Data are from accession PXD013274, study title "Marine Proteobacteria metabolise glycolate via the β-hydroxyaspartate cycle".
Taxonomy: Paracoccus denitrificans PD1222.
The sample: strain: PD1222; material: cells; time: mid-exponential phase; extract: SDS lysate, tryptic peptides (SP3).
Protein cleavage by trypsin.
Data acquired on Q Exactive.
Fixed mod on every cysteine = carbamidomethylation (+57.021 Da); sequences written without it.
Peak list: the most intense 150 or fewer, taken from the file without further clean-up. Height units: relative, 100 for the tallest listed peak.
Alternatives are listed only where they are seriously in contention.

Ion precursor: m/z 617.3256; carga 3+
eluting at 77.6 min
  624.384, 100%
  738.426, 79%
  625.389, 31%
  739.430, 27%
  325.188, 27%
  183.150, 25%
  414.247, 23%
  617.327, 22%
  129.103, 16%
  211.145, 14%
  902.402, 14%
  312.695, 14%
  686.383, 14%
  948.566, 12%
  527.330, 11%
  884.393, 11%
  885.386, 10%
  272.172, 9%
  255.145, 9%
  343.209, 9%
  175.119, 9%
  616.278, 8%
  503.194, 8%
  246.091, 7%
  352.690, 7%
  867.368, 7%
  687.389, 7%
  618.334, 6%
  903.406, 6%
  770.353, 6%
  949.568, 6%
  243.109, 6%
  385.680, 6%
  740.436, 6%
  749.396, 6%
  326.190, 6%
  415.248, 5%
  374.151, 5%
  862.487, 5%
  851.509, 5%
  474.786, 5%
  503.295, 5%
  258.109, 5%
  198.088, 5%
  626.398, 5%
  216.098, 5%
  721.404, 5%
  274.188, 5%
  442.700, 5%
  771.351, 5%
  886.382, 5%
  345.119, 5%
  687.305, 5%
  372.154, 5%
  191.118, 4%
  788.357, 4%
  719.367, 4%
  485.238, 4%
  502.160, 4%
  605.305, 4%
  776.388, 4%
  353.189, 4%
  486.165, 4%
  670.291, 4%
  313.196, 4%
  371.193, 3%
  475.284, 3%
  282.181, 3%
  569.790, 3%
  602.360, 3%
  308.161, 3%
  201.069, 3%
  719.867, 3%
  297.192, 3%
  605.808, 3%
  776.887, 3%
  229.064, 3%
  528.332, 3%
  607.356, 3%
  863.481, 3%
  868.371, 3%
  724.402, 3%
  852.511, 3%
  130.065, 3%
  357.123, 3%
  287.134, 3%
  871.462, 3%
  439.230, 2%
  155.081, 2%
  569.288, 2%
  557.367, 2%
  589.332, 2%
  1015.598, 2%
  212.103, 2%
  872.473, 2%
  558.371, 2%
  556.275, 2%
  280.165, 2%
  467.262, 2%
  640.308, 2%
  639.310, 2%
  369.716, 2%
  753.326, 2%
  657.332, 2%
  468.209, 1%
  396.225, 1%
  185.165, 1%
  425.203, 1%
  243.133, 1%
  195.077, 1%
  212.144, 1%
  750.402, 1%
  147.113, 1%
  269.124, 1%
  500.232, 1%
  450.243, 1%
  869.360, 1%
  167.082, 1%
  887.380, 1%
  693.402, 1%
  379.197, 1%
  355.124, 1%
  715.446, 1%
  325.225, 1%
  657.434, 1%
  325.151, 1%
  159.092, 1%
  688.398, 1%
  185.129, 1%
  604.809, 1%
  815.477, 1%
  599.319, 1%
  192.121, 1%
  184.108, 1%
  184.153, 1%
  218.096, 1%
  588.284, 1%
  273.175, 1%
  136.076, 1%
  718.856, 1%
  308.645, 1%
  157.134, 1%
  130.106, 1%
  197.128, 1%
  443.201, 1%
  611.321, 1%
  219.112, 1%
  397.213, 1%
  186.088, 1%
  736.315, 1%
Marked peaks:
157.134	LA-CO internal
175.119	y1
183.150	PL-CO internal
184.108	NP-CO internal
184.153	PL-CO internal isotope
185.129	LA internal
198.088	TN-H2O internal
211.145	PL internal
212.103	NP internal
216.098	TN internal
218.096	a2
229.064	b2-NH3
243.109	NQ internal
243.133	EL internal
246.091	b2
255.145	y2-NH3
258.109	QE internal
269.124	ATN-H2O internal
272.172	y2
273.175	y2 isotope
282.181	PLA internal
287.134	ATN internal
312.695	y6++
313.196	y6++ isotope
325.188	NPL internal
326.190	NPL internal isotope
343.209	y3
357.123	b3-NH3
369.716	y7++
371.193	QEL internal
372.154	NQE internal
374.151	b3
396.225	NPLA internal
414.247	y4
415.248	y4 isotope
439.230	NPLN internal
474.786	y9++
475.284	y9++ isotope
485.238	NQEL internal
486.165	b4-NH3
503.194	b4
527.330	y5
528.332	y5 isotope
607.356	y6-NH3
611.321	prec-H2O+++
617.327	prec+++
624.384	y6
625.389	y6 isotope
626.398	y6 2nd isotope
670.291	b6-NH3
721.404	y7-NH3
738.426	y7
739.430	y7 isotope
740.436	y7 2nd isotope
770.353	b7-H2O
771.351	b7-H2O isotope
788.357	b7
851.509	y8
852.511	y8 isotope
884.393	b8-H2O
902.402	b8
903.406	b8 isotope
948.566	y9
949.568	y9 isotope
Interpretation: MNQELATNPLNPLAAPR
Estimated probability: 99%
Other candidates: n/a
Mods: none; Elemental formula: C79H132N24O25S; Theoretical neutral mass: 1848.9516 Da; Error: +1.8 ppm; Bond coverage: 13 of 16; From protein: DNA-directed RNA polymerase subunit beta' (rpoC, A1B017); Position in protein: 1-17; Taxon: Paracoccus denitrificans